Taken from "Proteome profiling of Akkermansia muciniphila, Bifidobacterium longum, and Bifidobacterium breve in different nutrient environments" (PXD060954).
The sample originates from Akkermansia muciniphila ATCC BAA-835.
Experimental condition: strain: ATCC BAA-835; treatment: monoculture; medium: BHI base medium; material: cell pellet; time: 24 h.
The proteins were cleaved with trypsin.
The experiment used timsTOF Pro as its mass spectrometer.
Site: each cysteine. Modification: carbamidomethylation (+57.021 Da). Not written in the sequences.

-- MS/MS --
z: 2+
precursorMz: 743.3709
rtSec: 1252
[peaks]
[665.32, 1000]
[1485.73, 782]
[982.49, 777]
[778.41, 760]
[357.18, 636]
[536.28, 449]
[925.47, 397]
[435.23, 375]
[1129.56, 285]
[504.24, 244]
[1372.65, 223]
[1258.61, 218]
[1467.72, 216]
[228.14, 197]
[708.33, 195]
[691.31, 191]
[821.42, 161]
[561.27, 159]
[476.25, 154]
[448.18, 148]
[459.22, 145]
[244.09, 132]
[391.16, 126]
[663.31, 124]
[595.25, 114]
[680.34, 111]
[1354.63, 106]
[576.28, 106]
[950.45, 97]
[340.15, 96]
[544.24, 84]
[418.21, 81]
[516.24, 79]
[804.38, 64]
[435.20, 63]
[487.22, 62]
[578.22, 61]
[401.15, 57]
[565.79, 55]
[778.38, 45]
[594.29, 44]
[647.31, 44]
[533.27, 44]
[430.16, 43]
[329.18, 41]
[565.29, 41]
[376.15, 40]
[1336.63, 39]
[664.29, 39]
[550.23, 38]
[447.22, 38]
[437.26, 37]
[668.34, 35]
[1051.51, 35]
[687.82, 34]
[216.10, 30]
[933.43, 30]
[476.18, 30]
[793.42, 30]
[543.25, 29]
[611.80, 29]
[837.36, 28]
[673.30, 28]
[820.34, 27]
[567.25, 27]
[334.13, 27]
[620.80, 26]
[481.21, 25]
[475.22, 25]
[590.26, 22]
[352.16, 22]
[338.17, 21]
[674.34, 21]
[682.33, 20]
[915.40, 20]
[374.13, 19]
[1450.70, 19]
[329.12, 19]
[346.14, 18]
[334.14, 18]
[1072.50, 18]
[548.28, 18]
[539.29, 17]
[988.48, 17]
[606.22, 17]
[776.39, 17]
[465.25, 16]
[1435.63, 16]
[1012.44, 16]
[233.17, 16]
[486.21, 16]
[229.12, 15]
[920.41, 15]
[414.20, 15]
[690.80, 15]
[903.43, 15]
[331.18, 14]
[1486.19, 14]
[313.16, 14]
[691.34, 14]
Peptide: INEFGFIETPYR (0.99)
Bonds covered: 9 of 11
From protein: DNA-directed RNA polymerase subunit beta (rpoB, B2UQY2)
Residues: 515-526
Organism: Akkermansia muciniphila
Precursor neutral mass: 1484.727 Da
Residues whose order the peaks leave open: P10-R12
Fragment assignments:
ion	m/z
internal-NE-CO	216.10
b2	228.14
internal-NE	244.09
a3	329.18
b3-NH3	340.15
internal-FGF	352.16
b3	357.18
internal-NEF	391.16
y3-NH3	418.21
y3	435.23
internal-GFIE	447.22
internal-NEFG	448.18
internal-FGFI	465.25
a4	476.25
internal-EFGF	481.21
b4-NH3	487.22
b4	504.24
a5	533.27
y4	536.28
b5-NH3	544.24
b5	561.27
y9^2+	565.29
y9^2+ M+1	565.79
y10-H2O^2+	620.80
y5-H2O	647.31
y5	665.32
a6	680.34
b6-NH3	691.31
b6	708.33
y6	778.41
a7	793.42
b7	821.42
y7	925.47
b8-NH3	933.43
b8	950.45
y8	982.49
b9	1051.51
y9	1129.56
y10	1258.61
y11-H2O	1354.63
y11	1372.65
parent	1485.73